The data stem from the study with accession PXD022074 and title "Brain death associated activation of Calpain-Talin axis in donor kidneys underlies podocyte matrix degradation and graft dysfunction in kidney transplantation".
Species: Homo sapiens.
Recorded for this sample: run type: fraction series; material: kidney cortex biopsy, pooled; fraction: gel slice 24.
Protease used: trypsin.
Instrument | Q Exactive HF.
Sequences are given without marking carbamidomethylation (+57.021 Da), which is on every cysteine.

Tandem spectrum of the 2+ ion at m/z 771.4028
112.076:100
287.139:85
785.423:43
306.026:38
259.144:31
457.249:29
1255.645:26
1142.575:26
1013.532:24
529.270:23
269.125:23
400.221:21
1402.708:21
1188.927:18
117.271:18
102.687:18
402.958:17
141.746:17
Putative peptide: (ac)-PFLELDTNLPANR
Estimated probability: 0.99
Calculated monoisotopic mass: 1540.7886 Da
Explained intensity: 66%
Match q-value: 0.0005
Neutral mass: 1540.791 Da
Residues the ladder does not order: P1-F2, L5-D6, T7-L9, P10-R13
Fragment matches:
112.076:100 a1
287.139:85 b2
785.423:43 y7
306.026:38 ?
259.144:31 a2
457.249:29 y4
1255.645:26 ?
1142.575:26 y10
1013.532:24 y9
529.270:23 ?
269.125:23 b2-18
400.221:21 b3
1402.708:21 ?
1188.927:18 ?
117.271:18 ?
102.687:18 ?
402.958:17 ?
141.746:17 ?